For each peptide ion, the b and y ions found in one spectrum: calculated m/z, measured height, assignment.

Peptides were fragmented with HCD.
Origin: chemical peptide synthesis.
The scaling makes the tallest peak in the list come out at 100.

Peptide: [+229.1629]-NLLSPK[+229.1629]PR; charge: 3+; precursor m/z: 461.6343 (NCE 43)
175.119 26 y1
272.172 29 y2
344.213 86 b1
363.745 12 y4++
407.261 7 y5++
457.297 100 b2
463.803 5 y6++
520.345 7 y7++
556.366 11 b6++
570.381 44 b3
629.430 6 y3
657.413 29 b4
726.482 15 y4
754.466 3 b5
813.514 17 y5
926.598 11 y6
1039.682 4 y7

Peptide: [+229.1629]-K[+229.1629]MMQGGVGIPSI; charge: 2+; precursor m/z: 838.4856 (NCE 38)
132.102 2 y1
219.134 21 y2
316.187 55 y3
546.309 46 b6++
587.428 9 b1
595.843 33 b7++
624.354 100 b8++
680.896 8 b9++
718.469 4 b2
849.509 3 b3
977.568 3 b4
1034.589 2 b5
1091.611 7 b6
1190.679 5 b7
1247.700 16 b8
1360.785 3 b9

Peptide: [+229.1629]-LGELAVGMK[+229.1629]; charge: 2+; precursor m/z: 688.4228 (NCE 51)
343.254 30 b1
376.276 18 y1
400.276 34 b2
507.316 5 y2
529.318 100 b3
564.338 12 y3
642.402 34 b4
663.406 4 y4
713.440 15 b5
734.443 3 y5
812.508 2 b6
869.529 2 b7

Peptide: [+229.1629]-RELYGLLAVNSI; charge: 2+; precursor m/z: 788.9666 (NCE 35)
132.102 2 y1
219.134 12 y2
333.177 5 y3
386.271 3 b1
481.287 23 b6++
515.314 2 b2
537.829 60 b7++
573.348 100 b8++
622.882 30 b9++
628.398 2 b3
679.903 35 b10++
723.419 9 b11++
791.461 3 b4
848.483 3 b5
961.567 10 b6
1074.651 9 b7
1145.688 16 b8
1244.756 5 b9
1358.799 2 b10

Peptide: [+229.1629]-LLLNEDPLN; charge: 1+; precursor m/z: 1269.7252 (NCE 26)
343.198 1 y3
343.254 5 b1
456.338 8 b2
569.422 13 b3
683.465 7 b4
812.508 16 b5
927.535 100 b6
1024.588 2 b7
1137.672 8 b8

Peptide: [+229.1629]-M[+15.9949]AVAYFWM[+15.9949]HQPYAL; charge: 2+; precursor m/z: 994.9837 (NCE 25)
366.202 1 y3
377.206 2 b1
448.243 2 b2
463.255 22 y4
547.311 5 b3
591.314 6 y5
618.348 2 b4
699.830 17 b9++
728.373 5 y6
763.860 100 b10++
781.412 4 b5
812.386 2 b11++
875.408 2 y7
893.918 18 b12++
928.480 6 b6
929.436 26 b13++
1061.487 1 y8
1114.559 3 b7
1208.556 1 y9
1261.595 6 b8
1398.654 5 b9
1442.656 1 y11
1526.712 6 b10

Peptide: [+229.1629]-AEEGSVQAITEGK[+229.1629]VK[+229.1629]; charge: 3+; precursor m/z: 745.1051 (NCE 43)
301.207 37 b1
376.276 56 y1
416.805 2 y3++
430.250 45 b2
445.315 16 y4++
475.344 28 y2
509.837 9 y5++
559.292 33 b3
560.361 14 y6++
616.314 35 b4
616.903 5 y7++
652.421 6 y8++
703.346 100 b5
716.450 6 y9++
765.985 2 y10++
802.414 46 b6
832.602 3 y3
879.986 7 b13++
889.624 22 y4
929.520 3 b14++
930.473 44 b7
1001.510 26 b8
1018.666 9 y5
1114.594 8 b9
1119.714 20 y6
1215.642 3 b10
1232.798 6 y7
1303.835 5 y8
1344.684 2 b11
1431.894 3 y9